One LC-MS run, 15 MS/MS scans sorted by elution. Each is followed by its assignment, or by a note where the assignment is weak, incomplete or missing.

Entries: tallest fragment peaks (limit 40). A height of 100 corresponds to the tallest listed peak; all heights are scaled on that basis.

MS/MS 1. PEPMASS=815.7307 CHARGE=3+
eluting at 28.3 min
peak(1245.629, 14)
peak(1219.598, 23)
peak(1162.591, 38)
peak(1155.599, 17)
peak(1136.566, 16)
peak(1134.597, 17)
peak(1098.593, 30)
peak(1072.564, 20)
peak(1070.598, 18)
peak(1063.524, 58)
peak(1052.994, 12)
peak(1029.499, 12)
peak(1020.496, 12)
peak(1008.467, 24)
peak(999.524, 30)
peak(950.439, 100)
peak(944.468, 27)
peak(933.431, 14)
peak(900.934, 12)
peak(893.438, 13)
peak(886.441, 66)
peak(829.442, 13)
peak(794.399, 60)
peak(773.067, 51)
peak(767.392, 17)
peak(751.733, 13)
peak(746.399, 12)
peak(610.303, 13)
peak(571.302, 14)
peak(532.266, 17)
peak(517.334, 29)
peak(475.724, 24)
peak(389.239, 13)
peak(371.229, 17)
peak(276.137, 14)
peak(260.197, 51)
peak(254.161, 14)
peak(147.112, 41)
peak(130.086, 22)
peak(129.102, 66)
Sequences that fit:
  RPGLM[+15.9949]YTDLVM[+31.9898]KDMNDKEIK: 45%
  RPGLM[+15.9949]YTDLVMKDM[+31.9898]NDKEIK: 35%
  RP[+15.9949]GLMYTDLVMKDM[+31.9898]NDKEIK: 5%
Positional isomers that this scan does not fully resolve.
Fragment assignments (best match): y1-H2O = 129.102, y1-NH3 = 130.086, y1 = 147.112, b2 = 254.161, y2 = 260.197, y3-H2O = 371.229, y3 = 389.239, b8^2+ = 475.724, y4 = 517.334, b9^2+ = 532.266, b5 = 571.302, y6 = 746.399, parent-CH4SO^3+ = 794.399, b8-CH4SO = 886.441, b8 = 950.439, b9-CH4SO = 999.524, b9 = 1063.524, b10-CH4SO = 1098.593, a10 = 1134.597, b10 = 1162.591

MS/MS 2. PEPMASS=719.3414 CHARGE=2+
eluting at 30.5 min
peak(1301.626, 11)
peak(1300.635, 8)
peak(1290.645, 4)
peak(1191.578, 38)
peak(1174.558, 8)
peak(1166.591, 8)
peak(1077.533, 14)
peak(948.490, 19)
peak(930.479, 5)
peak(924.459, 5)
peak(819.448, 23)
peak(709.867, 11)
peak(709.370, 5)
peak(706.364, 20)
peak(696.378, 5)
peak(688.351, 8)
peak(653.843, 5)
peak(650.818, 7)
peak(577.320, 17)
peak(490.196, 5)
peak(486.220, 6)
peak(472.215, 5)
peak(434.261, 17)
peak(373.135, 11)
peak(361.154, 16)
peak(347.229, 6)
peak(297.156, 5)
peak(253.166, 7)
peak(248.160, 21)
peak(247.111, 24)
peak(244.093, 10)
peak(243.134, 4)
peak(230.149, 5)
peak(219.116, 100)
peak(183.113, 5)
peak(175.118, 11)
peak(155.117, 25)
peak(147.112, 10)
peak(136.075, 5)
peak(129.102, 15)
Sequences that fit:
  M[+15.9949]VNEELEE[+14.0157]SVTK: 90%
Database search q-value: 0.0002
Fragment assignments: y1-H2O = 129.102, y1 = 147.112, b2-CH4SO = 183.113, a2 = 219.116, y2-H2O = 230.149, internal EL = 243.134, internal NE = 244.093, b2 = 247.111, y2 = 248.160, b3-CH4SO = 297.156, y3 = 347.229, b3 = 361.154, internal NEE = 373.135, y4 = 434.261, internal NEEL = 486.220, b4 = 490.196, y5 = 577.320, y6-H2O = 688.351, y6 = 706.364, y7 = 819.448, y8-H2O = 930.479, y8 = 948.490, y9 = 1077.533, y10-NH3 = 1174.558, y10 = 1191.578, y11 = 1290.645

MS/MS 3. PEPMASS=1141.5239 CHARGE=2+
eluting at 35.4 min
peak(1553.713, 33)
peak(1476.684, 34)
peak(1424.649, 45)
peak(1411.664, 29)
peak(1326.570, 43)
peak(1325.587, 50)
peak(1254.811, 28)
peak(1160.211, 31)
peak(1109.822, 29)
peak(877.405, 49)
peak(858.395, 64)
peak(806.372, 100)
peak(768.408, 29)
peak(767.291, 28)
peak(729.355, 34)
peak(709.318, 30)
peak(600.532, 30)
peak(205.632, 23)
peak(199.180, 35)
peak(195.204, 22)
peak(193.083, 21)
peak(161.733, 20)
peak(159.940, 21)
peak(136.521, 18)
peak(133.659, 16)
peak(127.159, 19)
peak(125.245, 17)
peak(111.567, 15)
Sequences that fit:
  LISDYHEVGGYGNAPFNN[+0.9840]GEK: 70%
  LISDYHEVGGYGNAPFN[+0.9840]NGEK: 15%
Positional isomers that this scan does not fully resolve.
Fragment assignments (best match): a2 = 199.180, y6 = 709.318, b6 = 729.355, y7 = 806.372, b7 = 858.395, y8 = 877.405, y13 = 1325.587, y14 = 1424.649, b14 = 1476.684, y15 = 1553.713

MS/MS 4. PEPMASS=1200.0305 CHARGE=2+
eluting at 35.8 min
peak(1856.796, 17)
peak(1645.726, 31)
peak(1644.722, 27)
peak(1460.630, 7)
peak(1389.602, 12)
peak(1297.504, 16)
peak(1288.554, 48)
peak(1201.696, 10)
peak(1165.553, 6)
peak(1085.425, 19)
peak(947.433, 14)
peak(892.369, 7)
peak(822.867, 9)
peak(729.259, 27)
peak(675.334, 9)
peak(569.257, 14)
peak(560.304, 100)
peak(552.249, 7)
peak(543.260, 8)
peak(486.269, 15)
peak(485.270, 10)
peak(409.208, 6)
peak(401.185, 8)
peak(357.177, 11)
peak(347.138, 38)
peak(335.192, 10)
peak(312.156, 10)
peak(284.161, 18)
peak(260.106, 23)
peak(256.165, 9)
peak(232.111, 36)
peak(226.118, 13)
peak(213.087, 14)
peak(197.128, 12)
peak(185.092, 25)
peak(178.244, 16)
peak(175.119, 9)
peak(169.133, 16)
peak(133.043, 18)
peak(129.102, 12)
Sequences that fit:
  C[+57.0215]VSPVPDPSATPEDE[+14.0157]EDPQSTK: 45%
  C[+57.0215]VSPVPDPSATPEDEE[+14.0157]DPQSTK: 45%
Positional isomers that this scan does not fully resolve.
Fragment assignments (best match): y1-H2O = 129.102, a1 = 133.043, internal PV-CO = 169.133, internal SP = 185.092, internal PV = 197.128, internal PD = 213.087, internal PQ = 226.118, a2 = 232.111, b2 = 260.106, internal VSP = 284.161, internal VPD = 312.156, y3 = 335.192, b3 = 347.138, internal PSAT = 357.177, internal PVPD = 409.208, b5 = 543.260, y5 = 560.304, internal PDPSAT = 569.257, y6 = 675.334, internal PEDE[+14.0157]ED = 729.259, y15^2+ = 822.867, y8 = 947.433, y11 = 1288.554, y12 = 1389.602, y13 = 1460.630, y15 = 1644.722, y15 isotope = 1645.726, y17 = 1856.796

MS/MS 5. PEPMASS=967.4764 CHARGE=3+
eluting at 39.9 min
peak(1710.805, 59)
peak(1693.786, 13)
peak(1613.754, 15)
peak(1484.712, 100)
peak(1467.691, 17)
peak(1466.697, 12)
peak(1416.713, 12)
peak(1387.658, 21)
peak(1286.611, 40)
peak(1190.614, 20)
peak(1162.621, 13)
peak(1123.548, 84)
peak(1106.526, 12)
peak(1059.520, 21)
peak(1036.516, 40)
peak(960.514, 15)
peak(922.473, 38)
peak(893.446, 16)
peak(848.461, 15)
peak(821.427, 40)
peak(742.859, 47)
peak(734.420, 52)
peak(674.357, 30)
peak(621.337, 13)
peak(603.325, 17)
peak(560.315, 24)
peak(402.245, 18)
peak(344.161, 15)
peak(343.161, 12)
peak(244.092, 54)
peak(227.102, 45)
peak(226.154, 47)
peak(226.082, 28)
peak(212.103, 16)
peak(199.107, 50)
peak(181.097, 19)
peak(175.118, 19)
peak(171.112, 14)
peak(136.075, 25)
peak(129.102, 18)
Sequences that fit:
  [+42.0106]-SNVNPKPNPSLPEPTYSNTFNGTGGIR: 90%
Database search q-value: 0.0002
Fragment assignments: Y immonium = 136.075, internal GI = 171.112, y1 = 175.118, internal PT-H2O = 181.097, internal PT = 199.107, internal NP = 212.103, b2-H2O = 226.082, internal PK = 226.154, internal PE = 227.102, b2 = 244.092, b3 = 343.161, y4 = 402.245, y6 = 560.315, internal PKPNPS = 621.337, y7 = 674.357, y14^2+ = 742.859, y8 = 821.427, b8 = 893.446, y9 = 922.473, y10 = 1036.516, b10-H2O = 1059.520, y11-NH3 = 1106.526, y11 = 1123.548, a11 = 1162.621, b11 = 1190.614, y12 = 1286.611, y13 = 1387.658, b13 = 1416.713, y14-H2O = 1466.697, y14-NH3 = 1467.691, y14 = 1484.712, y15 = 1613.754, y16-NH3 = 1693.786, y16 = 1710.805

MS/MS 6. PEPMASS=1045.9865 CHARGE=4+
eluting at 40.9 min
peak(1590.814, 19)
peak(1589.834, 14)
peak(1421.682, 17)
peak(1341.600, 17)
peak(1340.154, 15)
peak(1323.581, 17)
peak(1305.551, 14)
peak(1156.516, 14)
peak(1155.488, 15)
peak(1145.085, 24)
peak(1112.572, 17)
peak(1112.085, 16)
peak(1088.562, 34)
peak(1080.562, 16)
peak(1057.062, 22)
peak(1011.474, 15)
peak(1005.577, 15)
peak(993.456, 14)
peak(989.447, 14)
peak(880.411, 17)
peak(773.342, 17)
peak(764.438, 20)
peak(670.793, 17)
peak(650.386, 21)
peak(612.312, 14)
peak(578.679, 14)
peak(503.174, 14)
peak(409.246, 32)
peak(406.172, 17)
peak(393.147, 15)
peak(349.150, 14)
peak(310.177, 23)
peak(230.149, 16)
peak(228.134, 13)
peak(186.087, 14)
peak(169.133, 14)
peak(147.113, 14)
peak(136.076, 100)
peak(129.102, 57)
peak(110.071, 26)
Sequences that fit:
  TKNDGAGQYGYNAYSN[+0.9840]GDQPVYNIHNSM[+15.9949]VQLNAGIVYK: 40%
  TKN[+0.9840]DGAGQYGYNAYSNGDQPVYNIHNSM[+15.9949]VQLNAGIVYK: 20%
  TKNDGAGQ[+0.9840]YGYNAYSNGDQPVYNIHNSM[+15.9949]VQLNAGIVYK: 10%
Positional isomers that this scan does not fully resolve.
Fragment assignments (best match): H immonium = 110.071, y1-H2O = 129.102, Y immonium = 136.076, y1 = 147.113, internal GQ = 186.087, internal NI = 228.134, b2 = 230.149, y2 = 310.177, internal GQY = 349.150, internal GQYG = 406.172, y3 = 409.246, y6 = 650.386, b13^2+ = 670.793, y7 = 764.438, y9 = 1005.577, y19^2+ = 1088.562, b11 = 1155.488, b13-NH3 = 1323.581, y14 = 1589.834

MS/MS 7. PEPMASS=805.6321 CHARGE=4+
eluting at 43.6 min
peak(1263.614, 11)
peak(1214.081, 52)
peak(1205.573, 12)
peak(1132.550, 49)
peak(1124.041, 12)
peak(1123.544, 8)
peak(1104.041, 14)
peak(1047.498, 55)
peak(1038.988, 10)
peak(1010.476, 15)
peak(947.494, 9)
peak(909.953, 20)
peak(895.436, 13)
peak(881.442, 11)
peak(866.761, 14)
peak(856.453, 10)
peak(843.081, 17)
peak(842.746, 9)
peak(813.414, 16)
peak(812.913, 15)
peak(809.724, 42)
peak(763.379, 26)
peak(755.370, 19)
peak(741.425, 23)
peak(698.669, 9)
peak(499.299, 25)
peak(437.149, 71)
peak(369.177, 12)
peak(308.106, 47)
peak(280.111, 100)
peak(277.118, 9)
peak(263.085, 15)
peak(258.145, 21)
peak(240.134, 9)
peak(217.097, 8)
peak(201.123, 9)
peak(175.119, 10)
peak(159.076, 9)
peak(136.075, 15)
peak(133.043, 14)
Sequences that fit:
  C[+57.0215]FEVSAVYGLGW[+31.9898]GHVFNHRDDLEPINR: 85%
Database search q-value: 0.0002
Fragment assignments: a1 = 133.043, Y immonium = 136.075, internal SA = 159.076, y1 = 175.119, internal VSA-H2O = 240.134, internal VSA = 258.145, internal FE = 277.118, a2 = 280.111, b2 = 308.106, b3 = 437.149, y4 = 499.299, y17^3+ = 698.669, y6 = 741.425, y19^3+ = 755.370, y12^2+ = 763.379, y20^3+ = 809.724, y13^2+ = 812.913, y13^2+ isotope = 813.414, y21^3+ = 842.746, y21^3+ isotope = 843.081, y7 = 856.453, y14^2+ = 881.442, y23^3+ = 895.436, y15^2+ = 909.953, y16-NH3^2+ = 1010.476, y17-NH3^2+ = 1038.988, y17^2+ = 1047.498, y18^2+ = 1104.041, y19-H2O^2+ = 1123.544, y19-NH3^2+ = 1124.041, y19^2+ = 1132.550, y20-NH3^2+ = 1205.573, y20^2+ = 1214.081, y21^2+ = 1263.614

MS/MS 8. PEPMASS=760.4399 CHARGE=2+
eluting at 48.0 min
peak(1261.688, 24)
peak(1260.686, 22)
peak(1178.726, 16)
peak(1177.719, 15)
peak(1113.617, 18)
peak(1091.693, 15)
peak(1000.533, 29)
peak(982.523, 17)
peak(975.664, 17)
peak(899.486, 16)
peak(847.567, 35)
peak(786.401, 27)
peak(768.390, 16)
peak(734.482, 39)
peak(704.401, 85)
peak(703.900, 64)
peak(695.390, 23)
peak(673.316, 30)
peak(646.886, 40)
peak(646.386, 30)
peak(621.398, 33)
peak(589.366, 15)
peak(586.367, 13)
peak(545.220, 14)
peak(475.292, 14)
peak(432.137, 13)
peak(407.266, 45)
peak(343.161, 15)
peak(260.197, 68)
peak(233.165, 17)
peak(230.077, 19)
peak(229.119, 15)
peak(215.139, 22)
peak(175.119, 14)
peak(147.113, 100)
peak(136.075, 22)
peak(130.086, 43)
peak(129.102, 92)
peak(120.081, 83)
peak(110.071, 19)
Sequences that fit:
  IN[+0.9840]NSDKIITLFIK: 99%
Fragment assignments: F immonium = 120.081, y1-H2O = 129.102, y1-NH3 = 130.086, y1 = 147.113, internal IT = 215.139, b2 = 229.119, internal N[+0.9840]N = 230.077, y2 = 260.197, b3 = 343.161, y3 = 407.266, internal N[+0.9840]NSD = 432.137, internal ITLF = 475.292, b5 = 545.220, y10^2+ = 589.366, y5 = 621.398, y11^2+ = 646.386, y11^2+ isotope = 646.886, b6 = 673.316, y12-NH3^2+ = 695.390, y12^2+ = 703.900, y12^2+ isotope = 704.401, y6 = 734.482, b7-H2O = 768.390, b7 = 786.401, y7 = 847.567, b8 = 899.486, y8 = 975.664, b9-H2O = 982.523, b9 = 1000.533, b10 = 1113.617, y10 = 1177.719, y10 isotope = 1178.726, b11 = 1260.686, b11 isotope = 1261.688

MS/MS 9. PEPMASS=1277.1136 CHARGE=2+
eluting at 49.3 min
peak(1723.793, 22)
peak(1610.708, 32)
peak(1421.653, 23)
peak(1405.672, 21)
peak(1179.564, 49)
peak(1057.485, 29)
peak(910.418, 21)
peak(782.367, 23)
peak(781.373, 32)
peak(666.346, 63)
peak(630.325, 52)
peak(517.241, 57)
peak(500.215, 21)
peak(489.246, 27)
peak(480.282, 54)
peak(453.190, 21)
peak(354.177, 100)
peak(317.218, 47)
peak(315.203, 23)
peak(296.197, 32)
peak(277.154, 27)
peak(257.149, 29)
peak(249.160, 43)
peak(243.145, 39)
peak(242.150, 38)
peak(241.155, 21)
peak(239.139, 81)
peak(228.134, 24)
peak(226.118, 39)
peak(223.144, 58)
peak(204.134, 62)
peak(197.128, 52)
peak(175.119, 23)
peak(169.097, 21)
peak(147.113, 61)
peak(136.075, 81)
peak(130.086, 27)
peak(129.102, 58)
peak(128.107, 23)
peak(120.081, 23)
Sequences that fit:
  ITVPAGQYIM[+15.9949]YGK[+58.0055]FEDGEYGIK: 35%
Fragment assignments: F immonium = 120.081, y1-H2O = 129.102, y1-NH3 = 130.086, Y immonium = 136.075, y1 = 147.113, b2-H2O = 197.128, internal PAG = 226.118, b3-H2O = 296.197, y3 = 317.218, internal PAGQ = 354.177, y4 = 480.282, internal PAGQY = 517.241, internal PAGQYI = 630.325, y6 = 666.346, y7 = 781.373, y8 = 910.418, y9 = 1057.485, y13 = 1610.708, y14 = 1723.793

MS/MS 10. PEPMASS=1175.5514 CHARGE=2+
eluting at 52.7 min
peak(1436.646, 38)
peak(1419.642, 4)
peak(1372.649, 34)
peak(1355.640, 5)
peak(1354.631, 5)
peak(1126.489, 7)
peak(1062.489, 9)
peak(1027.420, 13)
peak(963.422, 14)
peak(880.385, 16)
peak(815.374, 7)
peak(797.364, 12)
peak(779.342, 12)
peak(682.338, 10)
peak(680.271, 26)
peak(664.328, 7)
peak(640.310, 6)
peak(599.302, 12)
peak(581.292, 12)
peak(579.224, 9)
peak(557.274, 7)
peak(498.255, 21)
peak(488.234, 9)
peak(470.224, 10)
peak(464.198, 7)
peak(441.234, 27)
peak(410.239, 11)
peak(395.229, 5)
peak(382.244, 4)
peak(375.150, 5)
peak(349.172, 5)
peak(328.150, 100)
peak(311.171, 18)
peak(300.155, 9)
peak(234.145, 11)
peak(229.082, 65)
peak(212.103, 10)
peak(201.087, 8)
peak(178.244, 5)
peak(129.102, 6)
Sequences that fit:
  [+26.0157]-SDVLGTTDVPNVVM[+15.9949]TVTDDDSK: 90%
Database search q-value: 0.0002
Fragment assignments: y1-H2O = 129.102, a2 = 201.087, internal PN = 212.103, b2 = 229.082, y2 = 234.145, a3 = 300.155, internal VPN = 311.171, b3 = 328.150, y3 = 349.172, internal GTTD = 375.150, internal VPNV = 410.239, b4 = 441.234, y4 = 464.198, b5 = 498.255, internal PNVVM[+15.9949] = 557.274, y5 = 579.224, b6-H2O = 581.292, b6 = 599.302, y6 = 680.271, b7-H2O = 682.338, y7 = 779.342, b8-H2O = 797.364, b8 = 815.374, y8 = 880.385, y9-CH4SO = 963.422, y9 = 1027.420, y10-CH4SO = 1062.489, y10 = 1126.489, y13-CH4SO = 1372.649, y13-NH3 = 1419.642, y13 = 1436.646

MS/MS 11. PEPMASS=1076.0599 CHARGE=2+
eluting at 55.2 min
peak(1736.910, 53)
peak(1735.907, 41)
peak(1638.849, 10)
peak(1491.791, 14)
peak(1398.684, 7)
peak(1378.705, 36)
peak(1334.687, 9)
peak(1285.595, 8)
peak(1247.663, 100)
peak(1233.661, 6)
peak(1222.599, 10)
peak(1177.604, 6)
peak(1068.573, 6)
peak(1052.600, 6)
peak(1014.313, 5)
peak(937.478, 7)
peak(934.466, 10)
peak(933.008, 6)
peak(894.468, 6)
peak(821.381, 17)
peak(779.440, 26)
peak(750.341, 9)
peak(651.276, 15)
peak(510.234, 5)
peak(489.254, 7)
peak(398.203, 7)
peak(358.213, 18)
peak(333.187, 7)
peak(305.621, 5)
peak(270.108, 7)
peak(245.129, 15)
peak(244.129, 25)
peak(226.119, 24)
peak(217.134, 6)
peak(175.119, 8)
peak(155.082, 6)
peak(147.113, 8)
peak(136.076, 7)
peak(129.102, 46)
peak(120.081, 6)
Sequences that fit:
  ATDKPFLMPIE[+14.0157]DVFSITGR: 85%
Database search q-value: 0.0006
Fragment assignments: F immonium = 120.081, b2-H2O = 155.082, y1 = 175.119, internal PF-CO = 217.134, internal DK = 244.129, internal PF = 245.129, b3-H2O = 270.108, y3 = 333.187, internal PFL = 358.213, b4-H2O = 398.203, internal PFLM = 489.254, y7 = 779.440, y8 = 894.468, y11 = 1247.663, y12 = 1378.705, y13 = 1491.791, y14 = 1638.849, y15 = 1735.907, y15 isotope = 1736.910

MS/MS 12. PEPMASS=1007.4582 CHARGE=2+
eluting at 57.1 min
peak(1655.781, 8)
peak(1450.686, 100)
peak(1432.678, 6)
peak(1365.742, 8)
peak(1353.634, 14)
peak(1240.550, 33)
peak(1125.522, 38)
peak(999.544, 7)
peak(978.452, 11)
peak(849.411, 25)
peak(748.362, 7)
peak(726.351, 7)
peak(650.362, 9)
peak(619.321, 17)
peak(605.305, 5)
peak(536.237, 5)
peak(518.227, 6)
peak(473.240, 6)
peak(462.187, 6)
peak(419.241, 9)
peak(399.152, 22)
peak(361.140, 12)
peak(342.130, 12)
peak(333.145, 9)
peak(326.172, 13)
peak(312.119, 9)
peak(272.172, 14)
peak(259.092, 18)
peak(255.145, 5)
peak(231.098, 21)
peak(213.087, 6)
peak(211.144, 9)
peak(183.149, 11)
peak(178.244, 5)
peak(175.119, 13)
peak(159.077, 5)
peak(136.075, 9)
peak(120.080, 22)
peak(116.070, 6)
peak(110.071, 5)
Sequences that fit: unknown

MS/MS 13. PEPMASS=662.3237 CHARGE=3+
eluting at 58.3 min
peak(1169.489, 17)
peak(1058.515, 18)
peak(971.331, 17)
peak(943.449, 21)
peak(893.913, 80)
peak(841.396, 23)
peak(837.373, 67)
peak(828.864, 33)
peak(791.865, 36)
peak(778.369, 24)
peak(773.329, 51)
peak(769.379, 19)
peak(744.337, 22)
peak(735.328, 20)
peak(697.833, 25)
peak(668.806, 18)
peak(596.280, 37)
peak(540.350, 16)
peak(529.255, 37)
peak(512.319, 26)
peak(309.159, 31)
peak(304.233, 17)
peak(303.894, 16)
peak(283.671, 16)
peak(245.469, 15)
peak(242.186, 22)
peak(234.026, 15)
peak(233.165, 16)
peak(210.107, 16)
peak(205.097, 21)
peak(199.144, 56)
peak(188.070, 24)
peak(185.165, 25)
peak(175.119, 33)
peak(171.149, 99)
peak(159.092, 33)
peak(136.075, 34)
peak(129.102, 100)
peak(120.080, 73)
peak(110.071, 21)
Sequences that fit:
  VVIKDEEDVDQILFVW with a calcium ion in place of two protons (+37.947 Da) (unlocalised): 40%
Fragment assignments: F immonium = 120.080, W immonium = 159.092, a2 = 171.149, b2 = 199.144, y1 = 205.097, y14^3+ = 596.280, y13-NH3^2+ = 828.864, y13^2+ = 837.373, b14^2+ = 841.396, y14^2+ = 893.913, y15^2+ = 943.449

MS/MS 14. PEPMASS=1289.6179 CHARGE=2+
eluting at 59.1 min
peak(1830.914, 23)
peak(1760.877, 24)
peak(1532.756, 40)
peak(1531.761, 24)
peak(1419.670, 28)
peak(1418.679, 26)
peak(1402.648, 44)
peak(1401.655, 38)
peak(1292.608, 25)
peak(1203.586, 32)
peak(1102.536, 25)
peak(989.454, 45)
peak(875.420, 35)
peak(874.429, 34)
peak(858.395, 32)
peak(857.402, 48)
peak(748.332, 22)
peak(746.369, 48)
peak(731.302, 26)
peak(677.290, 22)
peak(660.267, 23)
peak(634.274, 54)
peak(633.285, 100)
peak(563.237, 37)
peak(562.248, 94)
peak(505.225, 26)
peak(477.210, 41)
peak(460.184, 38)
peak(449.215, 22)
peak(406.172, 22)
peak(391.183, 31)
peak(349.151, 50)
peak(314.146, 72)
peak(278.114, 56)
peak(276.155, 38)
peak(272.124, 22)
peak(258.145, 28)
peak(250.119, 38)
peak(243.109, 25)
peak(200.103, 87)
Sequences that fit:
  AQNYAEAAN[+0.9840]LLQSTLDQLAGNDEK: 90%
  AQNYAEAANLLQ[+0.9840]STLDQLAGNDEK: 5%
Positional isomers that this scan does not fully resolve.
Fragment assignments (best match): b2 = 200.103, internal QN = 243.109, internal NY-CO = 250.119, y2-H2O = 258.145, internal AEA = 272.124, y2 = 276.155, internal NY = 278.114, b3 = 314.146, internal NYA = 349.151, y3 = 391.183, internal QNY = 406.172, a4 = 449.215, b4-NH3 = 460.184, b4 = 477.210, y4 = 505.225, y5 = 562.248, y6 = 633.285, b6-NH3 = 660.267, b6 = 677.290, b7-NH3 = 731.302, y7 = 746.369, b7 = 748.332, y8-NH3 = 857.402, y8 = 874.429, y9 = 989.454, y10 = 1102.536, y11 = 1203.586, y13-NH3 = 1401.655, y13-NH3 isotope = 1402.648, y13 = 1418.679, y13 isotope = 1419.670, y14 = 1531.761, y14 isotope = 1532.756, y17 = 1830.914

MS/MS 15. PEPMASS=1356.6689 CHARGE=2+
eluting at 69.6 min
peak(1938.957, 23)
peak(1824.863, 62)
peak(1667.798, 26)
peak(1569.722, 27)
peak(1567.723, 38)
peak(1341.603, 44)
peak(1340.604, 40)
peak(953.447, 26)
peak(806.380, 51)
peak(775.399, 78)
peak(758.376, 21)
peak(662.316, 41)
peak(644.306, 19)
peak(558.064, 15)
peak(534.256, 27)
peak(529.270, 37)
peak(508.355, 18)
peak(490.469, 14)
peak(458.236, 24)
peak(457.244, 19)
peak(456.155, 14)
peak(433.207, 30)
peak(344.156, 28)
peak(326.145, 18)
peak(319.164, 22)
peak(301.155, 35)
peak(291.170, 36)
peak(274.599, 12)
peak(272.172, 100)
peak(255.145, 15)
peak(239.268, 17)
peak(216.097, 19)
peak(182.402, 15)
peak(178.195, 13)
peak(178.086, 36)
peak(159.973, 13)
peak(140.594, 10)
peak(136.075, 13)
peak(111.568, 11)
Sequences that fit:
  [+42.0106]-YINTQLLGTVNLSNWFGGYAGEPR: 85%
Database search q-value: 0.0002
Fragment assignments: Y immonium = 136.075, a1 = 178.086, internal NT = 216.097, y2-NH3 = 255.145, y2 = 272.172, a2 = 291.170, b2-H2O = 301.155, b2 = 319.164, internal NTQ-H2O = 326.145, internal NTQ = 344.156, b3 = 433.207, internal INTQ = 457.244, y4 = 458.236, y5 = 529.270, b4 = 534.256, b5-H2O = 644.306, b5 = 662.316, b6-NH3 = 758.376, b6 = 775.399, y8 = 806.380, y9 = 953.447, y12 = 1340.604, y12 isotope = 1341.603, y14 = 1567.723, y17 = 1824.863

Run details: This sample is of Prevotella intermedia ATCC 25611 = DSM 20706 origin. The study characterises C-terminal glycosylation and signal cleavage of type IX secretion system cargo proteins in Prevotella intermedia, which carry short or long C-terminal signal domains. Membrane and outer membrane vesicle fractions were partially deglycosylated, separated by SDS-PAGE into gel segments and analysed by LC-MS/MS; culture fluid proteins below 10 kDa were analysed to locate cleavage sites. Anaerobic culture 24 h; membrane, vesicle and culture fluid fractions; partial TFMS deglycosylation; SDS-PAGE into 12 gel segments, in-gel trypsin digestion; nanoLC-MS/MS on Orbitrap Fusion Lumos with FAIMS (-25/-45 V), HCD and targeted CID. Recorded for this sample: strain: ATCC 25611; medium: brain-heart infusion and tryptic soy broth with hemin, vitamin K and cysteine; time: 24 h growth. Digestion of the proteins employed trypsin. The instrument in this experiment was Orbitrap Fusion Lumos.